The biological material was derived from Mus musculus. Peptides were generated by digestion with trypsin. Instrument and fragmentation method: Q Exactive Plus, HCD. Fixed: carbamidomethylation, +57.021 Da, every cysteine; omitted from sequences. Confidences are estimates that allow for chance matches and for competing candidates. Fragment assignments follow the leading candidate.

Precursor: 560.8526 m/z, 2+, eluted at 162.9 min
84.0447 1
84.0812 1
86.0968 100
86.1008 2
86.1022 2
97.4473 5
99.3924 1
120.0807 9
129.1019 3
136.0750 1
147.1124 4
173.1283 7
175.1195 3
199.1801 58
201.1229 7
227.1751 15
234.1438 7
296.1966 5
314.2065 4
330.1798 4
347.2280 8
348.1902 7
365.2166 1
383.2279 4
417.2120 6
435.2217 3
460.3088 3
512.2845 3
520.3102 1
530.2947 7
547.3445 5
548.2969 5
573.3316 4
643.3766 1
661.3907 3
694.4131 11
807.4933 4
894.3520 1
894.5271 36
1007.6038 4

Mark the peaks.
84.0812 is imm(K-NH3), 86.0968 is imm(L/I), 120.0807 is imm(F), 129.1019 is y1-H2O, 147.1124 is y1, 173.1283 is int. IS-CO, 199.1801 is a2, 201.1229 is int. IS, 227.1751 is b2, 234.1438 is y2, 296.1966 is b3-H2O, 314.2065 is b3, 330.1798 is int. SLF-H2O, 347.2280 is y3, 348.1902 is int. SLF, 435.2217 is int. SLFS, 460.3088 is y4, 547.3445 is y5, 643.3766 is b6-H2O, 661.3907 is b6, 694.4131 is y6, 807.4933 is y7, 894.5271 is y8, 1007.6038 is y9

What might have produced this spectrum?
1) IISLFSLLSK	secure